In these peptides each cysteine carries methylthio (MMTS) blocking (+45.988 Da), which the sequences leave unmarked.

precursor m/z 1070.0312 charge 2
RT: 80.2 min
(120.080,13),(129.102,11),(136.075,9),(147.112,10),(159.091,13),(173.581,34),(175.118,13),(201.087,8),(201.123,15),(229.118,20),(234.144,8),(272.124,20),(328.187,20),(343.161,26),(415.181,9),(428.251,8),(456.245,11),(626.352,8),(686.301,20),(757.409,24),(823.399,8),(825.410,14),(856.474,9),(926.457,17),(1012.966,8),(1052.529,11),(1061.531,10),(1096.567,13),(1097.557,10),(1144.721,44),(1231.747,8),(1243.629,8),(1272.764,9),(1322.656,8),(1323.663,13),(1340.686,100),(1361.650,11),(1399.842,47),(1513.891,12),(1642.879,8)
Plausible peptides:
1. AAEAIDDIPFGITSNSGVFSK	firm
Modifications: none | Chemical formula: C95H147N23O33 | Monoisotopic mass: 2138.0532 Da | Share of listed intensity explained: 53% | Bonds covered: 11 of 20 | Protein match: Protein disulfide-isomerase (P4hb, P09103) | Location: 177-197 | Residues the ladder does not order: A1-E3, G11-I12, S14-F19
Fragment ions:
1340.686: y13
343.161: b4
686.301: b7
272.124: b3
229.118: int ID
926.457: y9
201.123: int ID-CO
825.410: y8
1096.567: y11
120.080: immonium F
1323.663: y13-NH3
129.102: y1-H2O
456.245: b5
1061.531: prec-NH3²⁺
147.112: y1
415.181: int AIDD
428.251: a5
234.144: y2
201.087: int AE
1243.629: y12

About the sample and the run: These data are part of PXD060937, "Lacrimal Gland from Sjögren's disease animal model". Sample source (organism): Mus musculus. Lacrimal glands lysed in 8 M urea buffer, sonicated; 200 µg protein digested with trypsin/Lys-C on S-Trap; nanoLC (C18, 120 min gradient) on Orbitrap Fusion, DDA top-20 HCD, label-free quantitation. The sample: material: lacrimal gland; strain: BALB/c; health: healthy control; time: 38 weeks of age; extract: urea lysate, S-Trap tryptic digest. Proteins were subjected to digestion with trypsin. The instrument was Orbitrap Fusion ETD, and the fragmentation method was HCD.